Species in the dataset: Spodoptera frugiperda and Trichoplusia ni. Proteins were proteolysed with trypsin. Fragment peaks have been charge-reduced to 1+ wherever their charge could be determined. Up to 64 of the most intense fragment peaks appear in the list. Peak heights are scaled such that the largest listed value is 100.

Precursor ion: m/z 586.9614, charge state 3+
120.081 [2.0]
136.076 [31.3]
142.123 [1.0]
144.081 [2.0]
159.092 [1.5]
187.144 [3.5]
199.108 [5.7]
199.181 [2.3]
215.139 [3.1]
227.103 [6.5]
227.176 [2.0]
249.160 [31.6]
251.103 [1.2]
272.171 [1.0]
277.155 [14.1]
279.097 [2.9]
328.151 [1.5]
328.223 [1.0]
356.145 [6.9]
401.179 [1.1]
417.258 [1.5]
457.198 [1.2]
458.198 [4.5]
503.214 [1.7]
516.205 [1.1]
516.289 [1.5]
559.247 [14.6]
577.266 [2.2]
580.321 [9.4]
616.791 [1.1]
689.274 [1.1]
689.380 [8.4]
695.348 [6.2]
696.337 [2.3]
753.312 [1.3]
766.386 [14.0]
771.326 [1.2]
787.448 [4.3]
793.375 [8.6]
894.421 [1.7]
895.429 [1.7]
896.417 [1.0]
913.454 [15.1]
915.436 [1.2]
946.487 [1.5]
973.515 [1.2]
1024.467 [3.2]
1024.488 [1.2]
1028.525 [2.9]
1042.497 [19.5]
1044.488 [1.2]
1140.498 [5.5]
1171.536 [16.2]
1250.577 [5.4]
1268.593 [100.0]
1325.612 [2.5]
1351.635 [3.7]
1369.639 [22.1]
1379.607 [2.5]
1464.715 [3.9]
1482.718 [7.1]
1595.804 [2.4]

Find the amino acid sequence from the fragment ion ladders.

The neutral mass of the precursor (m/z 586.9614, 3+) is 1757.862 Da.

The y ladder begins at 19.018 (water plus a proton) and is read from the C-terminus:
y 417.258: +398.240 = a gap (residues unknown)
y 580.321: +163.063 = Y
y 695.348: +115.027 = D
y 766.386: +71.038 = A
y 913.454: +147.068 = F
y 1042.497: +129.043 = E
y 1171.536: +129.039 = E
y 1268.593: +97.057 = P
y 1369.639: +101.046 = T
y 1482.718: +113.079 = L/I
y 1595.804: +113.086 = L/I
Interval from the last y ion to the full peptide (MH+): 163.07 = Y

Together the steps give YLLTPEEFADY[398.240 Da], with each open stretch written as its mass. Read L as L or I.

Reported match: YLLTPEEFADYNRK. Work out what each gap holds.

398.240 = NRK (calculated 398.239)
Its calculated mass is 1757.862 Da, and the precursor gives 1757.862.

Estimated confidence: 99%
Marked peaks:
- imm. F, 120.08
- imm. Y, 136.08
- internal-LT-CO, 187.14
- internal-TP, 199.11
- internal-LL-CO, 199.18
- internal-LT, 215.14
- internal-PE, 227.10
- internal-LL, 227.18
- a2, 249.16
- internal-DY-CO, 251.10
- b2, 277.16
- internal-DY, 279.10
- internal-TPE, 328.15
- internal-LLT, 328.22
- internal-PEE, 356.15
- y3, 417.26
- internal-PEEF, 503.21
- y9-H2O²⁺, 577.27
- y4, 580.32
- internal-PEEFAD, 689.27
- y5, 695.35
- y6, 766.39
- y7, 913.45
- y8-H2O, 1024.49
- y8, 1042.50
- y9, 1171.54
- y10-H2O, 1250.58
- y10, 1268.59
- y11-H2O, 1351.64
- y11, 1369.64
- y12-H2O, 1464.72
- y12, 1482.72
- y13, 1595.80